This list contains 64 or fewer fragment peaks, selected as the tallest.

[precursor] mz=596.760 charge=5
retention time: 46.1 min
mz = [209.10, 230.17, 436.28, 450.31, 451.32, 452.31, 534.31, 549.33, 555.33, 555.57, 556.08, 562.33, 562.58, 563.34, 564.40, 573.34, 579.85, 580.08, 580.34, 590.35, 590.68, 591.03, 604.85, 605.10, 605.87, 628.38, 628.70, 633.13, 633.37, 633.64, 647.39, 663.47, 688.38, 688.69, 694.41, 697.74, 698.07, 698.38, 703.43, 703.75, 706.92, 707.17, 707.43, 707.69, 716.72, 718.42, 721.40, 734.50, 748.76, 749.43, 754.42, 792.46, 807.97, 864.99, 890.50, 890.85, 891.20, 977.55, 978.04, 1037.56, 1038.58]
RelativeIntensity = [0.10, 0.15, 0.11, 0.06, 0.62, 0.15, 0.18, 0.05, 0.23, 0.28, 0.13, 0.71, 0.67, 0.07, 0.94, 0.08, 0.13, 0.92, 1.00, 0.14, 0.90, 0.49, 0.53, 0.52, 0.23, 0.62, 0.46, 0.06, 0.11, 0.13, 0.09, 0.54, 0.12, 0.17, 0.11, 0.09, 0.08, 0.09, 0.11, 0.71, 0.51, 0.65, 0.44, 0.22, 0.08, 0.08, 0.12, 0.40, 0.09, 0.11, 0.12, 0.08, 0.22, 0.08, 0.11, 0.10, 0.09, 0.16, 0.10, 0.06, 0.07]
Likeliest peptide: (tmtpro)-K(tmtpro)AEVEGK(tmtpro)DLPEHAVLK(tmtpro) - high
Molecular formula: C110[13C]28H231N25[15N]8O37
Backbone bonds with an ion: 7 of 15
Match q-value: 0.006
Precursor neutral mass: 2978.764 Da
Residues whose order the peaks leave open: K1-D8, P10-E11
Marked peaks: 451.32 -> y1, 564.40 -> y2, 663.47 -> y3, 734.50 -> y4, 436.28 -> y5^2+, 549.33 -> y7^2+, 605.87 -> y8^2+, 590.68 -> b8^3+, 628.38 -> b9^3+, 703.75 -> b11^3+, 749.43 -> b12^3+

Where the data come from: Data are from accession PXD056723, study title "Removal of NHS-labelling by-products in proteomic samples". Species in the dataset: Homo sapiens and Bos taurus. Recorded for this sample: strain: Expi293; material: cell line tryptic peptides; treatment: Tris quench. The protease here was trypsin. MS/MS on Orbitrap Ascend, fragmentation by HCD.